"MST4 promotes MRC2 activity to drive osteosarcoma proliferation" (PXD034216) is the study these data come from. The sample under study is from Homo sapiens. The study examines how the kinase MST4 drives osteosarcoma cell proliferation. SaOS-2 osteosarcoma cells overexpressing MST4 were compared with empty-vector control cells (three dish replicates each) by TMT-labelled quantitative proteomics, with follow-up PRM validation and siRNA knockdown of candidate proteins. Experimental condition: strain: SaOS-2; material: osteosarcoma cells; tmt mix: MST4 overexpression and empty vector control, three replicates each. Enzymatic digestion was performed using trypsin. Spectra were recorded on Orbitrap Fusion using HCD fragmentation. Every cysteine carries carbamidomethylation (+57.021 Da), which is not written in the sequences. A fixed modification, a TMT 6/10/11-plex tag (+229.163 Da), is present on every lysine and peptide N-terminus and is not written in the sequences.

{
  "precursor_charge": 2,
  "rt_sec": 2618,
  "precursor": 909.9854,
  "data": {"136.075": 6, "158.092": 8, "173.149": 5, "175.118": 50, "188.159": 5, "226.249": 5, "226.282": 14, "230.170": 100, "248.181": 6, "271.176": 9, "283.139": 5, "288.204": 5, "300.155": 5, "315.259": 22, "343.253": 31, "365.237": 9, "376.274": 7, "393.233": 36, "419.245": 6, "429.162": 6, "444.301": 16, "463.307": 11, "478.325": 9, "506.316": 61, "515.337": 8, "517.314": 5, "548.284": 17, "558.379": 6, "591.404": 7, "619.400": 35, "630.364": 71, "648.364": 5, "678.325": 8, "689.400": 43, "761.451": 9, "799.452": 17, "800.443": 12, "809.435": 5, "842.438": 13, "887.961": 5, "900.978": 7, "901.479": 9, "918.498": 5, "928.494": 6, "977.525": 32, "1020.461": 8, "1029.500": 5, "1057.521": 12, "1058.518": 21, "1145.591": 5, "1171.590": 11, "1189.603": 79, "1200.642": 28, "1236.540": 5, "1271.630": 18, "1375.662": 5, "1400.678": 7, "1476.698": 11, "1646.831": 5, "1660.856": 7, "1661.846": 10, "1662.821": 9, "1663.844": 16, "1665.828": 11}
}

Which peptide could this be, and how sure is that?
1. LTADPDSEIATTSLR (very high, 99%)

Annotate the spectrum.
whole tag = 230.170, y11 = 1189.603, b4 = 630.364, y1 = 175.118, y9 = 977.525, b1 = 343.253, a1 = 315.259, b8 = 1058.518, b2 = 444.301, b6 = 842.438, b9 = 1171.590, y14 = 1476.698, y2-NH3 = 271.176, y7 = 761.451, parent-NH3(2+) = 901.479, y1-NH3 = 158.092, b3 = 515.337, parent-H2O(2+) = 900.978, int PDSE = 429.162, y2 = 288.204, y6 = 648.364, y13 = 1375.662